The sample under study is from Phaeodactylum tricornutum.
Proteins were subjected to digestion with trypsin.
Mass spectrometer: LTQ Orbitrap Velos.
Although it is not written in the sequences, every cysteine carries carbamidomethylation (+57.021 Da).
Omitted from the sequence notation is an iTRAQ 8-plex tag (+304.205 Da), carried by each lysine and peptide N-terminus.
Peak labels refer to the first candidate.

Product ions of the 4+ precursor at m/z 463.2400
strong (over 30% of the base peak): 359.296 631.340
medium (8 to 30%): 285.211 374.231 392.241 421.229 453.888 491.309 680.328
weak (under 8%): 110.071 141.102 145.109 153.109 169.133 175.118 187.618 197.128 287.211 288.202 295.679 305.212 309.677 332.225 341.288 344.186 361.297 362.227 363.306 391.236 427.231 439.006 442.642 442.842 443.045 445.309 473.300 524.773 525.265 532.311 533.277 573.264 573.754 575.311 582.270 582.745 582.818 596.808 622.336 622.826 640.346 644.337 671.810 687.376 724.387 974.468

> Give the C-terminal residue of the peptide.
Arginine, written R.

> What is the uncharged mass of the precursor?
1848.931 Da; that is (m/z − 1.00728) times 4.

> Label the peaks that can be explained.
175.118,y1
288.202,y2
575.311,y5
582.270,y9^2
680.328,y11^2
453.888,y11^3
392.241,b1
491.309,b2
644.337,y6-H3PO4
533.277,y9-H3PO4^2
573.264,y9-H2O^2
573.754,y9-NH3^2
582.818,y10-H3PO4^2
631.340,y11-H3PO4^2
671.810,y11-NH3^2
473.300,b2-H2O
169.133,int. VP-CO
197.128,int. VP
110.071,immonium H
305.212,cleaved tag

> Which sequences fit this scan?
{"SVPVQRHS(+79.97)ASELR": "85%", "anything else": "15%"}

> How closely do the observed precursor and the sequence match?
Calculated m/z: 463.2451; error: -11.1 ppm.